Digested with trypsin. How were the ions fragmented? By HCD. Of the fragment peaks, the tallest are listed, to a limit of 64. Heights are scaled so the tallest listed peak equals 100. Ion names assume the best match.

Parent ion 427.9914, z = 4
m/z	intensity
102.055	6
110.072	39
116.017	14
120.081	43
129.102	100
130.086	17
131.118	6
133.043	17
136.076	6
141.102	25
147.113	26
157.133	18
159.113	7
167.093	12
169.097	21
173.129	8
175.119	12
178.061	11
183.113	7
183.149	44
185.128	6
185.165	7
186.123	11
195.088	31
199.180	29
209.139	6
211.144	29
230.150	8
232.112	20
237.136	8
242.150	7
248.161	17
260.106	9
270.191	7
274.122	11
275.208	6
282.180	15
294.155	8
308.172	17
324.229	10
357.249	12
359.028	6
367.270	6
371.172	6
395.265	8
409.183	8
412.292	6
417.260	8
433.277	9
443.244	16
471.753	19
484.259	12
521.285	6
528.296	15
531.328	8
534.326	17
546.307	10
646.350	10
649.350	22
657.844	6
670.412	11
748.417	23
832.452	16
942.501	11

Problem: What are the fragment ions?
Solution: y(1)-H2O (129.102), H immonium (110.072), y(1) (147.113), a(2) (141.102), y(7) (748.417), y(6) (649.350), b(2) (169.097), y(9)++ (471.753), y(5) (534.326), y(2) (248.161), C(cam) immonium (133.043), int. LGH (308.172), y(1)-NH3 (130.086), y(8)++ (443.244), y(10)++ (528.296), b(3) (282.180), int. PIIC(cam) (484.259), y(9) (942.501), int. PII (324.229), y(4) (433.277), b(4) (395.265), int. GHV (294.155), y(2)-H2O (230.150), int. GHVD (409.183), y(12)++ (657.844), a(4) (367.270)

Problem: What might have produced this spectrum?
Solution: APIIC(cam)VLGHVDTGKTK (confidence 0.99)